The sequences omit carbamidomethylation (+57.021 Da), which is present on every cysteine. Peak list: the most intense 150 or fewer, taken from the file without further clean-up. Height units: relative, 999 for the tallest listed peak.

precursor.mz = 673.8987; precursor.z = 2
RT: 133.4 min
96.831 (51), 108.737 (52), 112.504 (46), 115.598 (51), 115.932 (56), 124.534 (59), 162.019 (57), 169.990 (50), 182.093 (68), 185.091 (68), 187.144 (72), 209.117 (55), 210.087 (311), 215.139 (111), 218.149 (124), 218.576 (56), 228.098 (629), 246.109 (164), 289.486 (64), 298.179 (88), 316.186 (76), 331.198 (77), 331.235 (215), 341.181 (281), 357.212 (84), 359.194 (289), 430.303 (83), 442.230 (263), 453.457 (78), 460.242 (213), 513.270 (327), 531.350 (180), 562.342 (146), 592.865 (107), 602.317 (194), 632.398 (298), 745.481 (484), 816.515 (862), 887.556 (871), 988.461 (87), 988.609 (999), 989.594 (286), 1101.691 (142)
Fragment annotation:
187.144,internal-TL-CO
215.139,internal-TL
218.149,y2
228.098,b2-H2O
246.109,b2
298.179,internal-TLT-H2O
316.186,internal-TLT
331.198,a3
331.235,y3
341.181,b3-H2O
357.212,internal-LTAA
359.194,b3
430.303,y4
442.230,b4-H2O
460.242,b4
513.270,b5-H2O
531.350,y5
592.865,y12-H2O^2
602.317,b6
632.398,y6
745.481,y7
816.515,y8
887.556,y9
988.609,y10
1101.691,y11
Plausible peptides:
#1 (carb)-TTLTAAITTVLAK (confidence 0.90)
Calculated monoisotopic mass: 1345.7817 Da | Intensity explained: 81% | Cleavages seen: 10 of 12 | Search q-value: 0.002 | Neutral mass: 1345.783 Da | Residues whose order the peaks leave open: T1-T2, A12-K13

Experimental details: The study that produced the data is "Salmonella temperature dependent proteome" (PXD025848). Organism: Salmonella enterica subsp. enterica serovar Typhimurium str. 14028S. Conditions of this sample: strain: 14028s (NCTC 12023); genotype: wild type; material: whole cell lysate; treatment: growth temperature 20 °C; medium: LB medium. Proteins were cut into peptides with trypsin. Acquisition was done on Q Exactive.